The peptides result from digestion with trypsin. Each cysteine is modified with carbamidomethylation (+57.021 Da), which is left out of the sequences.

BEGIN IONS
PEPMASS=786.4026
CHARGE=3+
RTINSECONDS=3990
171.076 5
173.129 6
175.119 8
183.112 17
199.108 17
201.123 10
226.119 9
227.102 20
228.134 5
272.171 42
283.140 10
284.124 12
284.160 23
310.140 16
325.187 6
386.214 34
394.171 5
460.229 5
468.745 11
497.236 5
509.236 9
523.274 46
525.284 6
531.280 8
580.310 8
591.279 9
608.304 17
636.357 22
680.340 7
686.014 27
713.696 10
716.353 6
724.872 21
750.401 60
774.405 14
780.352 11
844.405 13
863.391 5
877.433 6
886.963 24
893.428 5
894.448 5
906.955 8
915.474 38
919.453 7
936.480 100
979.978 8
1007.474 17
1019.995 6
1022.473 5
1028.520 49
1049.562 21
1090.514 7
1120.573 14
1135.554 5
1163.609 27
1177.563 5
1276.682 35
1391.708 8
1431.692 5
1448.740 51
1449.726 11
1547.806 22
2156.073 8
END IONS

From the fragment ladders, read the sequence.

The precursor, m/z 786.4026 with charge state 3+, has neutral mass 2356.186 Da.

y ions: C-terminus first, starting mass water plus a proton (19.018):
y1 175.119: +156.101 = R
y2 272.171: +97.052 = P
y3 386.214: +114.043 = N
y4 523.274: +137.060 = H
y5 636.357: +113.083 = L/I
y6 750.401: +114.044 = N
y7 936.480: +186.079 = W
y8 1049.562: +113.082 = L/I
y9 1163.609: +114.047 = N
y10 1276.682: +113.073 = L/I
y11 1391.708: +115.026 = D
y12 1448.740: +57.032 = G
y13 1547.806: +99.066 = V
Interval from the last y ion to the full peptide (MH+): 809.39 = a gap, left open

Combined: [gap 809.39]VGDLNLWNLHNPR. These steps give only the mass of each gap. L stands for leucine or isoleucine, which have the same mass.

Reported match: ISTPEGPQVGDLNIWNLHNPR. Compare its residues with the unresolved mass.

ISTPEGPQ accounts for the 809.39 gap (calc. 809.392).
Peptide mass: 2356.192 Da (calculated).

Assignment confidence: confident
Assigned peaks:
  175.12 y1
  272.17 y2
  386.21 y3
  523.27 y4
  636.36 y5
  750.40 y6
  936.48 y7
  468.75 y7++
  1049.56 y8
  525.28 y8++
  1163.61 y9
  1276.68 y10
  1391.71 y11
  1448.74 y12
  724.87 y12++
  1547.81 y13
  774.41 y13++
  886.96 y15++
  915.47 y16++
  1028.52 y18++
  686.01 y18+++
  201.12 b2
  919.45 y7-NH3
  460.23 y7-NH3++
  716.35 y12-NH3++
  906.96 y16-NH3++
  183.11 b2-H2O
  284.16 b3-H2O
  1177.56 b12-NH3
  173.13 a2
  199.11 int TP
  226.12 int PQ
  227.10 int PE
  228.13 int QV
  283.14 int GPQ
  284.12 int PEG
  325.19 int PQV
  497.24 int PQVGD
  509.24 int PEGPQ
  608.30 int PEGPQV